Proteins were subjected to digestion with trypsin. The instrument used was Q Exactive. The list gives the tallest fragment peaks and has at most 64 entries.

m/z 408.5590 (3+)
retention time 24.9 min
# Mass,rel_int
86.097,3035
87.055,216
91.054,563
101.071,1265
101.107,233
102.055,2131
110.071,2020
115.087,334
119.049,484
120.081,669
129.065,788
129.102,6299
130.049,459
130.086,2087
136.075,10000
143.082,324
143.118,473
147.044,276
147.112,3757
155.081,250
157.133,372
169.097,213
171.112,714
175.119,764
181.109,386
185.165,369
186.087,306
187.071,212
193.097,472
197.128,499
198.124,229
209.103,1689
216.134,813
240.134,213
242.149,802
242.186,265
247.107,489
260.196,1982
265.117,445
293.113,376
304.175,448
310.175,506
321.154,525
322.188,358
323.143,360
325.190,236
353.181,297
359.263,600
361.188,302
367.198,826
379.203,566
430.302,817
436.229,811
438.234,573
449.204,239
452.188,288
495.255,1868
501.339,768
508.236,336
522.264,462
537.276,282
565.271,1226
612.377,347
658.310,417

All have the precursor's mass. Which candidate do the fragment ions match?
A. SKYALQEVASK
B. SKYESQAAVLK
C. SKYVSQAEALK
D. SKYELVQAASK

B, namely SKYESQAAVLK.

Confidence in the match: 0.99
Interpreted peaks: 86.097 immonium L/I; 101.071 immonium Q; 101.107 immonium K; 102.055 immonium E; 115.087 int(AA-CO); 129.102 y1-H2O; 130.086 y1-NH3; 136.075 immonium Y; 143.082 int(AA); 143.118 int(AV-CO); 147.112 y1; 171.112 int(AV); 198.124 b2-H2O; 216.134 b2; 242.149 int(AAV); 242.186 y2-H2O; 260.196 y2; 265.117 int(YE-CO); 293.113 int(YE); 359.263 y3; 361.188 b3-H2O; 430.302 y4; 501.339 y5; 508.236 b4